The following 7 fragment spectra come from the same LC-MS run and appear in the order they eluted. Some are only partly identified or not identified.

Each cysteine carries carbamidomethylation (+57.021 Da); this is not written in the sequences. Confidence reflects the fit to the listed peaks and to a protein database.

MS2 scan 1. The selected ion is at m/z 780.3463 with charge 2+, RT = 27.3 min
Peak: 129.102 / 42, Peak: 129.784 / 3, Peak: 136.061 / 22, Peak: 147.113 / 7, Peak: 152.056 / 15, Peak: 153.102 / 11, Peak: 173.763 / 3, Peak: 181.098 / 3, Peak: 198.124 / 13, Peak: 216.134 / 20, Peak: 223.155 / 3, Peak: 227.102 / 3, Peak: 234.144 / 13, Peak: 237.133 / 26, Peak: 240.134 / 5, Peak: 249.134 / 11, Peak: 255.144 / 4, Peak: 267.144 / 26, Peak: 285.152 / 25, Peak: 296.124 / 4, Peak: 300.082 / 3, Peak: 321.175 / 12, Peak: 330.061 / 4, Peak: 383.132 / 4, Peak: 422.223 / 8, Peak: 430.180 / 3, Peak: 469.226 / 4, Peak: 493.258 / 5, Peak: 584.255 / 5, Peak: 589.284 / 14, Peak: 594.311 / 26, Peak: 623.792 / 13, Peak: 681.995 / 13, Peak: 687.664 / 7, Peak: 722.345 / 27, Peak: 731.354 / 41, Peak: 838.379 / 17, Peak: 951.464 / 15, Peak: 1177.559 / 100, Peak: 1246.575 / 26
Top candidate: KSS[+79.9663]PELEDTATSSK [98%]
PTMs: phosphorylation on S3; Monoisotopic mass: 1558.6764 Da; Backbone bonds with an ion: 10 of 13
Fragment matches:
Peak: 129.102 / 42 y1-H2O, Peak: 129.784 / 3 n/a, Peak: 136.061 / 22 n/a, Peak: 147.113 / 7 y1, Peak: 152.056 / 15 n/a, Peak: 153.102 / 11 n/a, Peak: 173.763 / 3 n/a, Peak: 181.098 / 3 n/a, Peak: 198.124 / 13 b2-H2O, Peak: 216.134 / 20 b2, Peak: 223.155 / 3 n/a, Peak: 227.102 / 3 internal-PE, Peak: 234.144 / 13 y2, Peak: 237.133 / 26 n/a, Peak: 240.134 / 5 n/a, Peak: 249.134 / 11 n/a, Peak: 255.144 / 4 n/a, Peak: 267.144 / 26 n/a, Peak: 285.152 / 25 b3-H3PO4, Peak: 296.124 / 4 n/a, Peak: 300.082 / 3 n/a, Peak: 321.175 / 12 y3, Peak: 330.061 / 4 n/a, Peak: 383.132 / 4 b3, Peak: 422.223 / 8 y4, Peak: 430.180 / 3 n/a, Peak: 469.226 / 4 internal-PELE, Peak: 493.258 / 5 y5, Peak: 584.255 / 5 internal-PELED, Peak: 589.284 / 14 y11(2+), Peak: 594.311 / 26 y6, Peak: 623.792 / 13 y12-H3PO4(2+), Peak: 681.995 / 13 n/a, Peak: 687.664 / 7 n/a, Peak: 722.345 / 27 n/a, Peak: 731.354 / 41 prec-H3PO4(2+), Peak: 838.379 / 17 y8, Peak: 951.464 / 15 y9, Peak: 1177.559 / 100 y11, Peak: 1246.575 / 26 y12-H3PO4

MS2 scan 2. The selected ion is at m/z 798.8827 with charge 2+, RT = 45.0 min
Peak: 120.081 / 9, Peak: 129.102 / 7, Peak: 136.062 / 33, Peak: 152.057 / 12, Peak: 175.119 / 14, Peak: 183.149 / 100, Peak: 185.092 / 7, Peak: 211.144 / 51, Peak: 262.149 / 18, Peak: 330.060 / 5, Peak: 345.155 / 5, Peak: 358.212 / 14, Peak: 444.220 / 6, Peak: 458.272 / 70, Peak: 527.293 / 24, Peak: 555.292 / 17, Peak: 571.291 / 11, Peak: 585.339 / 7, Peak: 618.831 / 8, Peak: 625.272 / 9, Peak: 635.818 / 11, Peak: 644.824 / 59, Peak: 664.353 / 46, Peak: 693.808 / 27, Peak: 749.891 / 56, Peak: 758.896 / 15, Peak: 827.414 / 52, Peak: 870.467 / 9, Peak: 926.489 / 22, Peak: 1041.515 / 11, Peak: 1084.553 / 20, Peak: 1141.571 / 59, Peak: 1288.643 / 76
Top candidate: PIFGGTVYHS[+79.9663]PVSR [99%]
PTMs: phosphorylation on S10; Monoisotopic mass: 1595.7497 Da; Backbone bonds with an ion: 6 of 13
Fragment matches:
Peak: 120.081 / 9 imm(F), Peak: 129.102 / 7 n/a, Peak: 136.062 / 33 n/a, Peak: 152.057 / 12 n/a, Peak: 175.119 / 14 y1, Peak: 183.149 / 100 a2, Peak: 185.092 / 7 n/a, Peak: 211.144 / 51 b2, Peak: 262.149 / 18 y2, Peak: 330.060 / 5 n/a, Peak: 345.155 / 5 n/a, Peak: 358.212 / 14 b3, Peak: 444.220 / 6 n/a, Peak: 458.272 / 70 y4, Peak: 527.293 / 24 y5-H3PO4, Peak: 555.292 / 17 b6-H2O, Peak: 571.291 / 11 y11-H3PO4(2+), Peak: 585.339 / 7 n/a, Peak: 618.831 / 8 n/a, Peak: 625.272 / 9 y5, Peak: 635.818 / 11 n/a, Peak: 644.824 / 59 y12-H3PO4(2+), Peak: 664.353 / 46 y6-H3PO4, Peak: 693.808 / 27 y12(2+), Peak: 749.891 / 56 prec-H3PO4(2+), Peak: 758.896 / 15 n/a, Peak: 827.414 / 52 y7-H3PO4, Peak: 870.467 / 9 n/a, Peak: 926.489 / 22 y8-H3PO4, Peak: 1041.515 / 11 b10-H3PO4, Peak: 1084.553 / 20 y10-H3PO4, Peak: 1141.571 / 59 y11-H3PO4, Peak: 1288.643 / 76 y12-H3PO4

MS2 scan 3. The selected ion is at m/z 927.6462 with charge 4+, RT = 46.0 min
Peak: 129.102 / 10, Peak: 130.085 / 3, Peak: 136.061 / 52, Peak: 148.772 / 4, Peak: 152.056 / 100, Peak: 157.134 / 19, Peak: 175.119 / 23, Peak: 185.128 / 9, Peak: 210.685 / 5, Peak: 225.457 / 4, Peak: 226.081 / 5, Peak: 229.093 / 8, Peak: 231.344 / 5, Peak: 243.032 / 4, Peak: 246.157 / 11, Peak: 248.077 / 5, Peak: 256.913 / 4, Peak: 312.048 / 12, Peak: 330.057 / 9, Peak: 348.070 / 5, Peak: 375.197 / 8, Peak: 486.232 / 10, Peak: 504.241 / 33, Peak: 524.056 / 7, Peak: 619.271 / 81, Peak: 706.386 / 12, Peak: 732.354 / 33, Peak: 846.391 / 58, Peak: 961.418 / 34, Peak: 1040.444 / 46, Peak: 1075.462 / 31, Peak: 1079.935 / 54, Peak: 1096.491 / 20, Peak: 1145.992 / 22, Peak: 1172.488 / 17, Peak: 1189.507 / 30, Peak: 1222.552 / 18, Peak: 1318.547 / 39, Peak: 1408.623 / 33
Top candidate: ALEGVHVEEEEGEKTEDES[+79.9663]LVENNDNIDEEAR [55%]; ALEGVHVEEEEGEKT[+79.9663]EDESLVENNDNIDEEAR [40%]
Too few site-determining ions to place the modification firmly.
Fragment matches (top candidate):
Peak: 129.102 / 10 n/a, Peak: 130.085 / 3 n/a, Peak: 136.061 / 52 n/a, Peak: 148.772 / 4 n/a, Peak: 152.056 / 100 n/a, Peak: 157.134 / 19 a2, Peak: 175.119 / 23 y1, Peak: 185.128 / 9 b2, Peak: 210.685 / 5 n/a, Peak: 225.457 / 4 n/a, Peak: 226.081 / 5 n/a, Peak: 229.093 / 8 internal-NN, Peak: 231.344 / 5 n/a, Peak: 243.032 / 4 n/a, Peak: 246.157 / 11 y2, Peak: 248.077 / 5 n/a, Peak: 256.913 / 4 n/a, Peak: 312.048 / 12 n/a, Peak: 330.057 / 9 n/a, Peak: 348.070 / 5 n/a, Peak: 375.197 / 8 y3, Peak: 486.232 / 10 y4-H2O, Peak: 504.241 / 33 y4, Peak: 524.056 / 7 n/a, Peak: 619.271 / 81 y5, Peak: 706.386 / 12 b7, Peak: 732.354 / 33 y6, Peak: 846.391 / 58 y7, Peak: 961.418 / 34 y8, Peak: 1040.444 / 46 b19-H3PO4(2+), Peak: 1075.462 / 31 y9, Peak: 1079.935 / 54 n/a, Peak: 1096.491 / 20 n/a, Peak: 1145.992 / 22 b20(2+), Peak: 1172.488 / 17 y10-NH3, Peak: 1189.507 / 30 y10, Peak: 1222.552 / 18 b11, Peak: 1318.547 / 39 y11, Peak: 1408.623 / 33 b13

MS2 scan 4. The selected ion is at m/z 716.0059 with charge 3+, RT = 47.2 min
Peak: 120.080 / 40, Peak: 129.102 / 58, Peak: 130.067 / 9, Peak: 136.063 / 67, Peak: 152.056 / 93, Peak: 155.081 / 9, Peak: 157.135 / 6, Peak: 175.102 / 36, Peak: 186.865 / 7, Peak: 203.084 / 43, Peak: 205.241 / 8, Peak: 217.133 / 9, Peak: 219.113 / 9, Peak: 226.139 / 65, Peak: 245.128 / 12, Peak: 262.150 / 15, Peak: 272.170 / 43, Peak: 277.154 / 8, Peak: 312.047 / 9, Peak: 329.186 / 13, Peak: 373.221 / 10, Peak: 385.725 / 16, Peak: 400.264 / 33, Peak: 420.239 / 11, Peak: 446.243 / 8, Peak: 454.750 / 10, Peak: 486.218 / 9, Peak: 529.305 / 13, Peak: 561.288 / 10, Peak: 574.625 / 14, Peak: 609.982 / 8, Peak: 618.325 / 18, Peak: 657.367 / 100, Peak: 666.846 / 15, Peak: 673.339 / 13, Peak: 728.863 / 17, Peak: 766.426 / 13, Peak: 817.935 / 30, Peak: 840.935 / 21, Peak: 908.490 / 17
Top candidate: MAFPKPFESSSS[+79.9663]IGAEKPR [35%]; MAFPKPFES[+79.9663]SSSIGAEKPR [20%]; MAFPKPFESSS[+79.9663]SIGAEKPR [15%]; MAFPKPFESS[+79.9663]SSIGAEKPR [15%]
Too few site-determining ions to place the modification firmly.
Fragment matches (top candidate):
Peak: 120.080 / 40 imm(F), Peak: 129.102 / 58 n/a, Peak: 130.067 / 9 n/a, Peak: 136.063 / 67 n/a, Peak: 152.056 / 93 n/a, Peak: 155.081 / 9 n/a, Peak: 157.135 / 6 n/a, Peak: 175.102 / 36 n/a, Peak: 186.865 / 7 n/a, Peak: 203.084 / 43 b2, Peak: 205.241 / 8 n/a, Peak: 217.133 / 9 n/a, Peak: 219.113 / 9 n/a, Peak: 226.139 / 65 n/a, Peak: 245.128 / 12 n/a, Peak: 262.150 / 15 n/a, Peak: 272.170 / 43 y2, Peak: 277.154 / 8 n/a, Peak: 312.047 / 9 n/a, Peak: 329.186 / 13 y6(2+), Peak: 373.221 / 10 internal-FPK, Peak: 385.725 / 16 y7(2+), Peak: 400.264 / 33 y3, Peak: 420.239 / 11 y8-H3PO4(2+), Peak: 446.243 / 8 n/a, Peak: 454.750 / 10 n/a, Peak: 486.218 / 9 n/a, Peak: 529.305 / 13 y4, Peak: 561.288 / 10 n/a, Peak: 574.625 / 14 n/a, Peak: 609.982 / 8 n/a, Peak: 618.325 / 18 n/a, Peak: 657.367 / 100 y6, Peak: 666.846 / 15 n/a, Peak: 673.339 / 13 n/a, Peak: 728.863 / 17 n/a, Peak: 766.426 / 13 n/a, Peak: 817.935 / 30 n/a, Peak: 840.935 / 21 n/a, Peak: 908.490 / 17 n/a

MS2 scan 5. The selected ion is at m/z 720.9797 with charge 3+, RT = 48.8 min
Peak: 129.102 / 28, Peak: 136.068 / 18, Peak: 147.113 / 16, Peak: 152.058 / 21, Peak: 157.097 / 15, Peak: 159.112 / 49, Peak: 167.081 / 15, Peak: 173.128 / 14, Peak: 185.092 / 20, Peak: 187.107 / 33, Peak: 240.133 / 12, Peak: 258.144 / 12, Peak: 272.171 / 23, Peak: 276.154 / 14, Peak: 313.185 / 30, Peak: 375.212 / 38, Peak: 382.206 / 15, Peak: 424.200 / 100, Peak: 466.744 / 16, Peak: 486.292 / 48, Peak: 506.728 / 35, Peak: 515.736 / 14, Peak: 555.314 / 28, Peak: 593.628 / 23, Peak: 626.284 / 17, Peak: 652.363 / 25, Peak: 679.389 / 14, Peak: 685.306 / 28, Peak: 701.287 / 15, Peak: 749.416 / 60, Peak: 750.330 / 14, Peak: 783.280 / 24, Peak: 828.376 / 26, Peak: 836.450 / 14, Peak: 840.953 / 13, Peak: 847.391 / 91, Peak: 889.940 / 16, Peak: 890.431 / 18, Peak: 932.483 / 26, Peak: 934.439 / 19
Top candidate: VSPSKS[+79.9663]PSLS[+79.9663]PSPPS[+79.9663]PLEK [45%]; VSPSKSPS[+79.9663]LS[+79.9663]PSPPS[+79.9663]PLEK [10%]; VSPS[+79.9663]KSPSLS[+79.9663]PSPPS[+79.9663]PLEK [10%]; VSPSKS[+79.9663]PS[+79.9663]LSPSPPS[+79.9663]PLEK [5%]
Too few site-determining ions to place the modification firmly.
Fragment matches (top candidate):
Peak: 129.102 / 28 y1-H2O, Peak: 136.068 / 18 n/a, Peak: 147.113 / 16 y1, Peak: 152.058 / 21 n/a, Peak: 157.097 / 15 internal-SP-CO, Peak: 159.112 / 49 a2, Peak: 167.081 / 15 internal-SP-H2O, Peak: 173.128 / 14 n/a, Peak: 185.092 / 20 internal-SP, Peak: 187.107 / 33 b2, Peak: 240.133 / 12 n/a, Peak: 258.144 / 12 y2-H2O, Peak: 272.171 / 23 n/a, Peak: 276.154 / 14 y2, Peak: 313.185 / 30 internal-PSK, Peak: 375.212 / 38 y7-H3PO4(2+), Peak: 382.206 / 15 n/a, Peak: 424.200 / 100 y7(2+), Peak: 466.744 / 16 n/a, Peak: 486.292 / 48 y4, Peak: 506.728 / 35 n/a, Peak: 515.736 / 14 n/a, Peak: 555.314 / 28 y5-H3PO4, Peak: 593.628 / 23 n/a, Peak: 626.284 / 17 n/a, Peak: 652.363 / 25 y6-H3PO4, Peak: 679.389 / 14 n/a, Peak: 685.306 / 28 n/a, Peak: 701.287 / 15 internal-PPS[+79.9663]PLE, Peak: 749.416 / 60 y7-H3PO4, Peak: 750.330 / 14 n/a, Peak: 783.280 / 24 n/a, Peak: 828.376 / 26 n/a, Peak: 836.450 / 14 y8-H3PO4, Peak: 840.953 / 13 n/a, Peak: 847.391 / 91 y7, Peak: 889.940 / 16 n/a, Peak: 890.431 / 18 n/a, Peak: 932.483 / 26 n/a, Peak: 934.439 / 19 n/a

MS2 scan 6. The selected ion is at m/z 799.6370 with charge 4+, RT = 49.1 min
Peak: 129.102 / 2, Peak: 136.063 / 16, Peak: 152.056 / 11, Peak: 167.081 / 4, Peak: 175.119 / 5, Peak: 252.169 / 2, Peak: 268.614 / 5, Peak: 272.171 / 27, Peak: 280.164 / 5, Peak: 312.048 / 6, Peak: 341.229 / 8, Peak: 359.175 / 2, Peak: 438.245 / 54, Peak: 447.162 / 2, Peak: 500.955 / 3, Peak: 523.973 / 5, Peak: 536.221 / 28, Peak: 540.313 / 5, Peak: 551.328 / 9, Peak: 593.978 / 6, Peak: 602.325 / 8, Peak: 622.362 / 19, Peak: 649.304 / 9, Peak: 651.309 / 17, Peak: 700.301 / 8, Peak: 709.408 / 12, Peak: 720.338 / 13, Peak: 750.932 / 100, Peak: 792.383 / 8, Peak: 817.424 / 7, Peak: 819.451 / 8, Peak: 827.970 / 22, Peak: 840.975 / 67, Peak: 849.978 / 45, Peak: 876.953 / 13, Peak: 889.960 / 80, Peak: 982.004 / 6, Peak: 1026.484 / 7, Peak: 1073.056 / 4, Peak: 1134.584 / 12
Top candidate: ALRPPHGPPRPGALT[+79.9663]PTPS[+79.9663]LSSQALPS[+79.9663]PR [50%]; ALRPPHGPPRPGALT[+79.9663]PTPSLS[+79.9663]SQALPS[+79.9663]PR [20%]; ALRPPHGPPRPGALT[+79.9663]PTPSLSS[+79.9663]QALPS[+79.9663]PR [10%]; ALRPPHGPPRPGALTPT[+79.9663]PS[+79.9663]LSSQALPS[+79.9663]PR [5%]
Too few site-determining ions to place the modification firmly.
Fragment matches (top candidate):
Peak: 129.102 / 2 n/a, Peak: 136.063 / 16 n/a, Peak: 152.056 / 11 n/a, Peak: 167.081 / 4 n/a, Peak: 175.119 / 5 y1, Peak: 252.169 / 2 n/a, Peak: 268.614 / 5 y4(2+), Peak: 272.171 / 27 y2, Peak: 280.164 / 5 n/a, Peak: 312.048 / 6 n/a, Peak: 341.229 / 8 b3, Peak: 359.175 / 2 n/a, Peak: 438.245 / 54 y4-H3PO4, Peak: 447.162 / 2 n/a, Peak: 500.955 / 3 n/a, Peak: 523.973 / 5 n/a, Peak: 536.221 / 28 y4, Peak: 540.313 / 5 b10(2+), Peak: 551.328 / 9 y5-H3PO4, Peak: 593.978 / 6 n/a, Peak: 602.325 / 8 n/a, Peak: 622.362 / 19 y6-H3PO4, Peak: 649.304 / 9 y5, Peak: 651.309 / 17 y12-H3PO4(2+), Peak: 700.301 / 8 y12(2+), Peak: 709.408 / 12 b14(2+), Peak: 720.338 / 13 y6, Peak: 750.932 / 100 b15-H3PO4(2+), Peak: 792.383 / 8 n/a, Peak: 817.424 / 7 n/a, Peak: 819.451 / 8 n/a, Peak: 827.970 / 22 n/a, Peak: 840.975 / 67 n/a, Peak: 849.978 / 45 b17-H3PO4(2+), Peak: 876.953 / 13 n/a, Peak: 889.960 / 80 b17-H2O(2+), Peak: 982.004 / 6 b19-H3PO4(2+), Peak: 1026.484 / 7 n/a, Peak: 1073.056 / 4 n/a, Peak: 1134.584 / 12 n/a

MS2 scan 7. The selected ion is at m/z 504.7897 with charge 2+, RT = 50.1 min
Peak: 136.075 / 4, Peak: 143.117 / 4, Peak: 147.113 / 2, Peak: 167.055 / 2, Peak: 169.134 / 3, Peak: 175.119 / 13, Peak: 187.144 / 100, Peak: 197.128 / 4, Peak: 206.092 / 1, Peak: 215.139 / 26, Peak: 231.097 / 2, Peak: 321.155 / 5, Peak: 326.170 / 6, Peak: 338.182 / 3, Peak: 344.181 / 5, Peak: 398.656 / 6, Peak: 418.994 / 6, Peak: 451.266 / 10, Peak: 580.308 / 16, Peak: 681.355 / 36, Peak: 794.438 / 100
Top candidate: not identified

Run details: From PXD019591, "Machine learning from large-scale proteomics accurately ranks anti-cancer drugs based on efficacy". organism=Homo sapiens. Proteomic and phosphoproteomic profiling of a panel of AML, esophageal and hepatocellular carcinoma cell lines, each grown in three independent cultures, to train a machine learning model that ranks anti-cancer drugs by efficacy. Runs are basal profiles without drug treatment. Recorded for this sample: material: cancer cell line. Protein digestion was performed with trypsin. Data acquired on Q Exactive Plus.